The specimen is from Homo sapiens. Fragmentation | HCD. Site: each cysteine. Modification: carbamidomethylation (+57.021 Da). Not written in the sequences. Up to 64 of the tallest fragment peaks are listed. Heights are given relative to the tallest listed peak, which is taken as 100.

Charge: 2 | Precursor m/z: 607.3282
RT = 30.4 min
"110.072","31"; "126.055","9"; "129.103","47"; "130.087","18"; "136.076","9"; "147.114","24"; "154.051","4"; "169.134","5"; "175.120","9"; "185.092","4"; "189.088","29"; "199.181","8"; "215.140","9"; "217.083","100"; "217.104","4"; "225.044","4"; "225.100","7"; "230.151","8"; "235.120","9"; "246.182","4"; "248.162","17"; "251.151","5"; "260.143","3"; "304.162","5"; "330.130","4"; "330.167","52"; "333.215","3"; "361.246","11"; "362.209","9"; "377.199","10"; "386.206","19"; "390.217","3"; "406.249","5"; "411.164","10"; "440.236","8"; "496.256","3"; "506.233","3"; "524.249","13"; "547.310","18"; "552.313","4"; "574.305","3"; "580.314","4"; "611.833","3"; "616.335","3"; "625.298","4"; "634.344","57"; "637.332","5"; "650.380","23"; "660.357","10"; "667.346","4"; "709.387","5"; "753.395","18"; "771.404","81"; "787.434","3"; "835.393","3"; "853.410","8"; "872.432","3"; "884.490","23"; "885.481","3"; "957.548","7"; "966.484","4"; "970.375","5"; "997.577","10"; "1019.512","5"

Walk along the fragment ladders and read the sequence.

A precursor at m/z 607.3282 with charge 2+ means a neutral mass of 1212.642 Da.

y series, read from the C-terminus, beginning at water plus a proton (19.018):
y1 147.114: +128.096 = K
y2 248.162: +101.048 = T
y3 361.246: +113.084 = L/I
y? 547.310: +186.064 = a mass that would fit W, or A + D, or E + G
y? 634.344: +87.034 = S
y? 771.404: +137.060 = H
y? 884.490: +113.086 = L/I
y? 997.577: +113.087 = L/I
The whole peptide (MH+) lies 216.07 above the last y ion, matching a mass that would fit D + T, or E + S

b series | from N-terminus | start H+ (1.007):
b2 217.083: +216.076 = a mass that would fit D + T, or E + S
b3 330.167: +113.084 = L/I
b5 580.314: +250.147 = a mass that would fit H + L/I
b6 667.346: +87.032 = S
b? 853.410: +186.064 = a mass that would fit W, or A + D, or E + G
Between the last b ion and the whole peptide (MH+ - H2O): 342.23 = a gap (residues unknown)

These steps get as far as <216.076>LLHS<186.064>LTK, leaving the gaps open. L = Leu or Ile.

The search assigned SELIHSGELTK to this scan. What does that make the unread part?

216.076 Da is SE, whose residues add up to 216.075.
186.064 Da is GE, whose residues add up to 186.064.
Peptide mass: 1212.635 Da (calculated).

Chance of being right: 99%
Annotation: {"y1": 147.114, "y2": 248.162, "y3": 361.246, "y5": 547.310, "y6": 634.344, "y7": 771.404, "y7^2": 386.206, "y8": 884.490, "y9": 997.577, "b2": 217.083, "b3": 330.167, "b5": 580.314, "b6": 667.346, "b8": 853.410, "y1-H2O": 129.103, "y1-NH3": 130.087, "y2-H2O": 230.151, "y6-H2O": 616.335, "y7-H2O": 753.395, "y7-H2O^2": 377.199, "b8-H2O": 835.393, "a2": 189.088, "a5": 552.313, "int LT": 215.140, "int HS": 225.100, "int IH": 251.151, "int HSGE": 411.164, "immonium H": 110.072}